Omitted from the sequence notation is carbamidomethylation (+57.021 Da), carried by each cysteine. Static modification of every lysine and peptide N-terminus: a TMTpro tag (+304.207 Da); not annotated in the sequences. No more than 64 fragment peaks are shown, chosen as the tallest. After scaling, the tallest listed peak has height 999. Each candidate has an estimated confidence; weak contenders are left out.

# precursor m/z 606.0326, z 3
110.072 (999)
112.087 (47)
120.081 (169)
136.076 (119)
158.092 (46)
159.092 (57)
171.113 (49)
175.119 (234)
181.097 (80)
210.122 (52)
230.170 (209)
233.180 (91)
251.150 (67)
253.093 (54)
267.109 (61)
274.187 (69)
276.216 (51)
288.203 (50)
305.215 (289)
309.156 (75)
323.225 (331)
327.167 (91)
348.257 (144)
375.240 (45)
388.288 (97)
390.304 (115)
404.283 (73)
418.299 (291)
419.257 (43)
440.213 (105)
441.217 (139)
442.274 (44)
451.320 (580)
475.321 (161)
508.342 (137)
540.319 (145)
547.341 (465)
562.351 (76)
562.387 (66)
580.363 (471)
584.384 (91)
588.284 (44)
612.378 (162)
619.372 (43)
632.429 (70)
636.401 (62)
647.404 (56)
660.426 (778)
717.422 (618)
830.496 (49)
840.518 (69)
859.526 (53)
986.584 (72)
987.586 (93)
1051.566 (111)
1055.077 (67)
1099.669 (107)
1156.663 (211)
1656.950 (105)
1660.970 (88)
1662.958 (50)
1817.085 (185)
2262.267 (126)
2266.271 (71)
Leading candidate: IELPTQLHEK
Assignment confidence: 99%
Runners-up: none
Chemical formula: C70[13C]14H140N16[15N]4O23
Calculated monoisotopic mass: 1815.0751 Da
Cleavages seen: 7 of 9
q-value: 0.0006
Protein: Dedicator of cytokinesis protein 9 isoform X1 (DOCK9, A0A9F2MW45)
Interpreted peaks: imm. H at 110.072 | int(LH) at 251.150 | int(HE) at 267.109 | tag ion at 305.215 | int(PTQ-H2O) at 309.156 | int(PTQ) at 327.167 | a1 at 390.304 | b1 at 418.299 | y1 at 451.320 | b2 at 547.341 | y2-H2O at 562.351 | y2 at 580.363 | a3 at 632.429 | b3 at 660.426 | y3 at 717.422 | b5-H2O at 840.518 | b6 at 986.584 | b7 at 1099.669 | y7 at 1156.663

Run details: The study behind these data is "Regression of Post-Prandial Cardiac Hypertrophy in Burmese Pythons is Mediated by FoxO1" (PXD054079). organism=Python bivittatus. Experimental condition: material: heart ventricle tissue; mixed: pooled feeding timepoints (TMT multiplex). Proteolysis was carried out with trypsin. What were the spectra measured on? Q Exactive HF-X. Fragments with a clear isotope pattern were recalculated as singly charged ions.